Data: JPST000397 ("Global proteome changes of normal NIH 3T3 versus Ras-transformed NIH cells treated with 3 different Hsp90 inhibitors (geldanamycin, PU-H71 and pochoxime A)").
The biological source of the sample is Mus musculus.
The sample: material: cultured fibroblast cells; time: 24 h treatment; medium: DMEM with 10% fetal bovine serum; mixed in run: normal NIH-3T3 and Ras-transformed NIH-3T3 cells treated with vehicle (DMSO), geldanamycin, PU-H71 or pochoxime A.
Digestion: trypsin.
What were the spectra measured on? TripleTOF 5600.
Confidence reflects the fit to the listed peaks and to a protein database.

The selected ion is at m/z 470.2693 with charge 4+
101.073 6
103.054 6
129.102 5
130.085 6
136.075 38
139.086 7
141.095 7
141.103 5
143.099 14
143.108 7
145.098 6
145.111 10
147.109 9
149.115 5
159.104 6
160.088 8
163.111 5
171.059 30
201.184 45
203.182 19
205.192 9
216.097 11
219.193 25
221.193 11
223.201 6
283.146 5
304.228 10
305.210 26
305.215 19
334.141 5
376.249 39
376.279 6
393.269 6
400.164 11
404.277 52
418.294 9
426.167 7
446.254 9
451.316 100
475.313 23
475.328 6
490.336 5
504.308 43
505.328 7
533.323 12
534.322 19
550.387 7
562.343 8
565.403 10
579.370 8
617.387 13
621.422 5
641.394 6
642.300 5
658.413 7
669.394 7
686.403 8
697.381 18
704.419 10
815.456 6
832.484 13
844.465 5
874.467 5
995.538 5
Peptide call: [iTRAQ8plex]-AQLSQYFDAVK[iTRAQ8plex] - firm, 99%
PTMs: an iTRAQ 8-plex tag on the N-terminus and an iTRAQ 8-plex tag on K11
Molecular formula: C72[13C]14H136N20[15N]2O24
Calculated mass: 1877.0508 Da
Bonds covered: 9 of 10
Protein: WW domain-binding protein 11 (Wbp11, Q923D5)
Position in protein: 119-129
Taxon: Mus musculus
Precursor neutral mass: 1877.048 Da
Stretches of unproven order: F7-D8
Explained peaks: 136.075 -> immonium Y, 305.210 -> tag ion, 334.141 -> internal-FDA, 376.249 -> b1, 426.167 -> internal-YFD, 451.316 -> y1, 504.308 -> b2, 550.387 -> y2, 617.387 -> b3, 621.422 -> y3, 686.403 -> b4-H2O, 704.419 -> b4, 815.456 -> b5-NH3, 832.484 -> b5, 995.538 -> b6